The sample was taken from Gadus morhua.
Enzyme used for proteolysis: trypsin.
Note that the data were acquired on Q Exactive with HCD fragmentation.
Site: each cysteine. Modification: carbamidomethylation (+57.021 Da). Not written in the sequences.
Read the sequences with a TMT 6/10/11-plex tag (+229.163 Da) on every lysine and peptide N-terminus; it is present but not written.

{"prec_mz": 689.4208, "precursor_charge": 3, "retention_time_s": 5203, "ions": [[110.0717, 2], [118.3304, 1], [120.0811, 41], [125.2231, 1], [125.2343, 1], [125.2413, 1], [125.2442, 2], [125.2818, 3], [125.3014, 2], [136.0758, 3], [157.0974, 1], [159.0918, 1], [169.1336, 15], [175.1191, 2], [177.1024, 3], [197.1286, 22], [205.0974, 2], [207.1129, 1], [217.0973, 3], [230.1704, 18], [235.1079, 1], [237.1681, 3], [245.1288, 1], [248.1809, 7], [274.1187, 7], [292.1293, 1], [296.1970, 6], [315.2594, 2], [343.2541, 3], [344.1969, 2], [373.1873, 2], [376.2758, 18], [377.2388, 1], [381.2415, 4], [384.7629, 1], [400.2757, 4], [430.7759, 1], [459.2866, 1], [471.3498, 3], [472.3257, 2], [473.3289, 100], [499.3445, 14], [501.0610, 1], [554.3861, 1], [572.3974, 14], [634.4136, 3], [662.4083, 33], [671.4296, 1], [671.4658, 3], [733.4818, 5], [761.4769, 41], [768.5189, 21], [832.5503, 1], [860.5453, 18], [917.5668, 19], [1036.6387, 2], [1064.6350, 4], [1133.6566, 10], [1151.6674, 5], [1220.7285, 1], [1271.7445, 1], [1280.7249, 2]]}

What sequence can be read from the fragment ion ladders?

Precursor record: m/z 689.4208 | charge 3+ | neutral mass 2065.241 Da.

y ladder, read from the C-terminal end, beginning with water plus a proton (19.018):
y1 376.2758: +357.2580 = K(+229.16)
y2 473.3289: +97.0531 = P
y3 572.3974: +99.0685 = V
y4 671.4658: +99.0684 = V
y5 768.5189: +97.0531 = P
The gap from the last y ion to the whole peptide (MH+) is 1297.73, which corresponds to a gap (residues unknown)

With a proton (1.007) as the starting point, the b ladder from the N-terminus reads:
b1 343.2541: +342.2468 = L/I with the terminal +229.16
b2 400.2757: +57.0216 = G
b3 499.3445: +99.0688 = V
b4 662.4083: +163.0638 = Y
b5 761.4769: +99.0686 = V
b6 860.5453: +99.0684 = V
b7 917.5668: +57.0215 = G
b8 1064.6350: +147.0682 = F
b9 1151.6674: +87.0324 = S

Between the cleavages of b 1151.6674 and y 768.5189, by the precursor mass: 147.07 = F

Matched to LGVYVVGFSFPVVPK, 2065.238 Da calc. The steps do not tell L from I, so the letters chosen there are not shown by the ladders.

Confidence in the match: secure, 99%
Peak labels: 376.2758 (y1); 473.3289 (y2); 237.1681 (y2²⁺); 572.3974 (y3); 671.4658 (y4); 768.5189 (y5); 384.7629 (y5²⁺); 343.2541 (b1); 400.2757 (b2); 499.3445 (b3); 662.4083 (b4); 761.4769 (b5); 860.5453 (b6); 917.5668 (b7); 1064.6350 (b8); 1151.6674 (b9); 554.3861 (y3-H2O); 1133.6566 (b9-H2O); 1280.7249 (b10-H2O); 315.2594 (a1); 471.3498 (a3); 634.4136 (a4); 733.4818 (a5); 832.5503 (a6); 1036.6387 (a8); 157.0974 (internal GV); 169.1336 (internal PV-CO); 177.1024 (internal GF-CO); 197.1286 (internal PV); 205.0974 (internal GF); 207.1129 (internal FS-CO); 217.0973 (internal FS-H2O); 235.1079 (internal FS); 245.1288 (internal FP); 274.1187 (internal GFS-H2O); 292.1293 (internal GFS); 296.1970 (internal PVV); 344.1969 (internal FPV); 120.0811 (Imm-F); 136.0758 (Imm-Y); 230.1704 (tag ion)